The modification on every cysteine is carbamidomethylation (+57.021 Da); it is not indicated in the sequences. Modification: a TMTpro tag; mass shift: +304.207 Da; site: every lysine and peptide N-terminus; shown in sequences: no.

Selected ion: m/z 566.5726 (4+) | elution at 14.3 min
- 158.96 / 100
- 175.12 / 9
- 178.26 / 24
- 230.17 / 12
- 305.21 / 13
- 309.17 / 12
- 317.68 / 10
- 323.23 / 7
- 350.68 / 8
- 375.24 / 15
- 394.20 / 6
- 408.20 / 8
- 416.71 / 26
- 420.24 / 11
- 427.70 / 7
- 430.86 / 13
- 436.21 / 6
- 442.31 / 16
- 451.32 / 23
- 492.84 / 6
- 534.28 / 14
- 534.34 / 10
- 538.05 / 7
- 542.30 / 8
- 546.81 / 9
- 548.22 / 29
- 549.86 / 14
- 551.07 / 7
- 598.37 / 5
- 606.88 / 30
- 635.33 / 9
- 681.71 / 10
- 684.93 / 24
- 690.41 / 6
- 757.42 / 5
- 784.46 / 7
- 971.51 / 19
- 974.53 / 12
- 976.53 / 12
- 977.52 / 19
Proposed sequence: NNM[Oxidation]QSGVNNTKK (confidence 0.99)
Taxon: Mus musculus | Stretches of unproven order: N1-S5, G6-V7
Fragment annotation: tag ion = 305.21, y2^2 = 442.31, y1 = 451.32, y3^2 = 492.84, y4^2 = 549.86, y5-NH3^2 = 598.37, y5^2 = 606.88, y7^2 = 684.93

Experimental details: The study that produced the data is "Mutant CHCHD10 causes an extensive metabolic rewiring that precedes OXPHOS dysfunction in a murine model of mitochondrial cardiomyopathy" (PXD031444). The biological material was derived from Mus musculus. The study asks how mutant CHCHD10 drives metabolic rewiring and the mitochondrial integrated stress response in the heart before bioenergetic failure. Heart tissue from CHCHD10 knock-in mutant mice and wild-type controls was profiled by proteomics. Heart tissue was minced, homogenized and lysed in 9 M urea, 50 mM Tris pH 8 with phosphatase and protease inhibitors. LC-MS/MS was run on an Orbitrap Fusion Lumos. Conditions of this sample: material: heart. Digestion enzyme: trypsin. Fragmentation was carried out by HCD, with Orbitrap Fusion Lumos as the instrument.